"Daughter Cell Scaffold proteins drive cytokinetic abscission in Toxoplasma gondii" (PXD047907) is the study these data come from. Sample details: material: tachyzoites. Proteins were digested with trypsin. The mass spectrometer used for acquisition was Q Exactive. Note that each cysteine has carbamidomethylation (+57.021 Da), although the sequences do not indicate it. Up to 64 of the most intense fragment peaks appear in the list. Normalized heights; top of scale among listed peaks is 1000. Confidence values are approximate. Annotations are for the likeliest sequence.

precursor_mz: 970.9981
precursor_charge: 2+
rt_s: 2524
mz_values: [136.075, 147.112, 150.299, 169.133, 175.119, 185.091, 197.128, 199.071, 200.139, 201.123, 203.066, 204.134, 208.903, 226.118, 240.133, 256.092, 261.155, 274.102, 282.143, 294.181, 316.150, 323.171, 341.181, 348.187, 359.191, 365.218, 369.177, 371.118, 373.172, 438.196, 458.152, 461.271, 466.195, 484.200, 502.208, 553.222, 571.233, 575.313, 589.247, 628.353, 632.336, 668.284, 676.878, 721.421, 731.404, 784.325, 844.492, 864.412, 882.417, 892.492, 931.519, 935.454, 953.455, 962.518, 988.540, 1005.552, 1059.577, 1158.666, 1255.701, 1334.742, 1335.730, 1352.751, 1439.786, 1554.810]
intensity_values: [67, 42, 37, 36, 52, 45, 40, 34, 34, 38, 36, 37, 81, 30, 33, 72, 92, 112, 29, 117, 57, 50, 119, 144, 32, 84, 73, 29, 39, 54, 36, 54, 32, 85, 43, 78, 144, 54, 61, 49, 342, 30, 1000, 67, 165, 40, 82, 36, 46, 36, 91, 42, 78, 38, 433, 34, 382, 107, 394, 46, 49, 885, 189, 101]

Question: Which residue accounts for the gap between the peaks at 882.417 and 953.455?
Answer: The residue mass of alanine (A) is 71.037, which matches the gap of 71.038.

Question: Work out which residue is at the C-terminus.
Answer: Lysine, symbol K.

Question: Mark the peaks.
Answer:
m/z 147.112: y1
m/z 169.133: int(PV-CO)
m/z 185.091: int(SP)
m/z 197.128: int(PV)
m/z 201.123: int(SL)
m/z 203.066: int(DS)
m/z 204.134: y2
m/z 256.092: b3-H2O
m/z 261.155: y3
m/z 274.102: b3
m/z 282.143: int(SPP)
m/z 294.181: int(PPV)
m/z 316.150: int(SLD)
m/z 348.187: y4
m/z 365.218: int(PPVA)
m/z 369.177: b4-H2O
m/z 373.172: int(GSLD)
m/z 461.271: y5
m/z 484.200: b5-H2O
m/z 571.233: b6-H2O
m/z 575.313: y6
m/z 589.247: b6
m/z 628.353: y14(2+)
m/z 632.336: y7
m/z 668.284: b7-H2O
m/z 676.878: y15(2+)
m/z 731.404: y8
m/z 844.492: y9
m/z 864.412: b9-H2O
m/z 882.417: b9
m/z 931.519: y10
m/z 935.454: b10-H2O
m/z 953.455: b10
m/z 988.540: y11
m/z 1059.577: y12
m/z 1255.701: y14
m/z 1334.742: y15-H2O
m/z 1335.730: y15-NH3
m/z 1352.751: y15
m/z 1439.786: y16
m/z 1554.810: y17

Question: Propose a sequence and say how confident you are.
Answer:
* EGSLDSPPVAGSLVGNLSGGK, probability 99%